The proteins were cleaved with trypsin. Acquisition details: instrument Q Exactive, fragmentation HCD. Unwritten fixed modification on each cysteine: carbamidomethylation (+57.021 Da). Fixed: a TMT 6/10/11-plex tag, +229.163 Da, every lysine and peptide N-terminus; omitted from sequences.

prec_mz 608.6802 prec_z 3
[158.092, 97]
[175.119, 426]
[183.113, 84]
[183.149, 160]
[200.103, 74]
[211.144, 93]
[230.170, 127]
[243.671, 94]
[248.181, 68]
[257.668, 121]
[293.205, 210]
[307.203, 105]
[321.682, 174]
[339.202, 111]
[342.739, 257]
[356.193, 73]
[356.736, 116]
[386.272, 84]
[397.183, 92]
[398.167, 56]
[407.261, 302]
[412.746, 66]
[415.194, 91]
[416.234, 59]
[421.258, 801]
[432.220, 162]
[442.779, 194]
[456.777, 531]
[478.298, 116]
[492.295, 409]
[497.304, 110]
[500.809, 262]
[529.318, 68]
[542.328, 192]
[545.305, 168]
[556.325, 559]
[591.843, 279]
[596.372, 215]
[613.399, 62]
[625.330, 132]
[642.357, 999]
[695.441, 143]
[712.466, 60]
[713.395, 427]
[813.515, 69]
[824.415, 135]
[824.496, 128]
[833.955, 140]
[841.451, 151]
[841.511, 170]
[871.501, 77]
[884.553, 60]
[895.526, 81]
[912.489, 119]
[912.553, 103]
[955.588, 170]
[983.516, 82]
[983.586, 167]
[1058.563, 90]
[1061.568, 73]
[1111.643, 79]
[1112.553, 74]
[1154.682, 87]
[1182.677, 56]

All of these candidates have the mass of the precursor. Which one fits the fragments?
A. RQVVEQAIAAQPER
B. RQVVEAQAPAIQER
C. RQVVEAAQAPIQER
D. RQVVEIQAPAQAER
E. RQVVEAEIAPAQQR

C: RQVVEAAQAPIQER.

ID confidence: firm
Fragment assignments:
  175.119 y1+
  432.220 y3+
  545.305 y4+
  642.357 y5+
  321.682 y5++
  713.395 y6+
  841.451 y7+
  912.489 y8+
  386.272 b1+
  257.668 b2++
  613.399 b3+
  307.203 b3++
  712.466 b4+
  356.736 b4++
  841.511 b5+
  421.258 b5++
  912.553 b6+
  456.777 b6++
  983.586 b7+
  492.295 b7++
  1111.643 b8+
  556.325 b8++
  1182.677 b9+
  591.843 b9++
  158.092 y1-NH3+
  415.194 y3-NH3+
  625.330 y5-NH3+
  497.304 b2-NH3+
  596.372 b3-NH3+
  695.441 b4-NH3+
  412.746 b5-NH3++
  895.526 b6-NH3+
  813.515 a5+
  884.553 a6+
  955.588 a7+
  1154.682 a9+
  183.149 internal PI-CO
  200.103 internal AQ
  211.144 internal PI
  339.202 internal PIQ
  230.170 whole tag